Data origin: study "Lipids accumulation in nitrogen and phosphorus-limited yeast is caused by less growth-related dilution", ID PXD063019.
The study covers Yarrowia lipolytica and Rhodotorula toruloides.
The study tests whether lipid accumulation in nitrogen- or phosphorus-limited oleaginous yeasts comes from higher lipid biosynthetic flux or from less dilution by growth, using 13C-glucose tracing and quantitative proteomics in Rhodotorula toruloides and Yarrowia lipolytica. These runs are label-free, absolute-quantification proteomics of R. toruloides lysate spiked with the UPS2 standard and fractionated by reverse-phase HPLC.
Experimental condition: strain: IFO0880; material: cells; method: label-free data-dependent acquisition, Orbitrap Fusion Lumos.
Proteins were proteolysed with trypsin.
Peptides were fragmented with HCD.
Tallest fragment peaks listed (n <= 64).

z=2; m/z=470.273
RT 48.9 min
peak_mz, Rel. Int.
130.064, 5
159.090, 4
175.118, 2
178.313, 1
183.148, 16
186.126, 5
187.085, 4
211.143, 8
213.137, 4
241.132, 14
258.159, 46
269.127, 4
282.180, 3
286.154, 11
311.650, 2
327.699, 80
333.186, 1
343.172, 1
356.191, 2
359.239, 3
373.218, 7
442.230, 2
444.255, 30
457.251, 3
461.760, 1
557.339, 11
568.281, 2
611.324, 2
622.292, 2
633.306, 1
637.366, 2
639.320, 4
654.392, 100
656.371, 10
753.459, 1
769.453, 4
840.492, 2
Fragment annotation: y1 +R = 175.12 | y3 +PT = 373.22 | y4 +A = 444.26 | y5 +I = 557.34 | y6 +P = 654.39 | y6(2+) = 327.70 | y7 +V = 753.46 | b2 +WV = 286.15 | y3-NH3 = 356.19 | y6-NH3 = 637.37 | a2 = 258.16 | precursor-NH3(2+) = 461.76 | internal-PI-CO = 183.15 | internal-PI = 211.14 | internal-PIA = 282.18 | immonium W = 159.09
Best match: WVPIAPTR - 0.99
Modified residues: none
Intensity explained: 81%
Bonds covered: 6 of 7
Observed mass: 938.531 Da